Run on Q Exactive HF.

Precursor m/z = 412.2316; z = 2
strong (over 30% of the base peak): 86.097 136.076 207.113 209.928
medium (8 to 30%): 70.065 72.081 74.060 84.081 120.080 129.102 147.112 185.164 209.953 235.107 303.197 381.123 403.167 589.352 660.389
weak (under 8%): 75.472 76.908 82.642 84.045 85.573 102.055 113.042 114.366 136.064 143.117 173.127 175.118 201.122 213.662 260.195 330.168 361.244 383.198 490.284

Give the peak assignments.
- immonium T, 74.060
- immonium K-NH3, 84.081
- immonium L/I, 86.097
- y1-H2O, 129.102
- immonium Y, 136.076
- y1, 147.112
- a2, 207.113
- b2, 235.107
- y2, 260.195
- internal TN[Deamidated]L, 330.168
- y5, 589.352
- y6, 660.389

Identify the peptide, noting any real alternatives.
* YATN[Deamidated]LLK 99%